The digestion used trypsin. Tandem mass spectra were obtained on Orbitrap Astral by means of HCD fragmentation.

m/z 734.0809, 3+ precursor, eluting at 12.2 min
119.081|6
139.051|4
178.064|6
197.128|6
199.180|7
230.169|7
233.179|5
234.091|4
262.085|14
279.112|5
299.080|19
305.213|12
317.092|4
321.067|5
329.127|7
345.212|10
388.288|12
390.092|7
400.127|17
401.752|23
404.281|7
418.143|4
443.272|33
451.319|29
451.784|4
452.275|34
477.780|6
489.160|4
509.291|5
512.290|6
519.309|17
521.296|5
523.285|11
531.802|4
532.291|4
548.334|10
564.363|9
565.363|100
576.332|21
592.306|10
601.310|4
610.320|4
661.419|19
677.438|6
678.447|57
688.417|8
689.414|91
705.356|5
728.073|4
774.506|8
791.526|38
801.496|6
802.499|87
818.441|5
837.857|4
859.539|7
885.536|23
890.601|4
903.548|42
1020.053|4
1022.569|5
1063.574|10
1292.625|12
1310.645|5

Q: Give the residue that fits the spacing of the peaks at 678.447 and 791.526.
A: A difference of 113.079 is observed; it matches leucine or isoleucine (L/I), residue mass 113.084.

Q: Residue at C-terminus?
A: Lysine, written K.

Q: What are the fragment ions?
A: 565.363 y2, 689.414 b4, 802.499 b5, 678.447 y3, 903.548 b6, 791.526 y4, 451.319 y1, 885.536 b6-H2O, 576.332 b3, 661.419 y3-NH3, 519.309 b2, 262.085 int. TC(+57.02), 305.213 tag ion, 1292.625 b9-H2O, 1063.574 b7, 548.334 a3, 774.506 y4-NH3, 404.281 b1, 321.067 int. C(+57.02)C(+57.02), 1310.645 b9, 890.601 y5, 234.091 int. TC(+57.02)-CO, 728.073 prec-H2O^3

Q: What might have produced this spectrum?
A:
1. (+304.21)-VDGLLTC(+57.02)C(+57.02)SVLINK(+304.21) (99%)

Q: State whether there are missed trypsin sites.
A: No, none.

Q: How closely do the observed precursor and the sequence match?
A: The theoretical m/z is 734.0824, which gives an error of -2.0 ppm.

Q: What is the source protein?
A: N(G),N(G)-dimethylarginine dimethylaminohydrolase 1 (DDAH1, O94760), residues 268 to 281.

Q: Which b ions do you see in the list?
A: b1, b2, b3, b4, b5, b6, b7 and b9.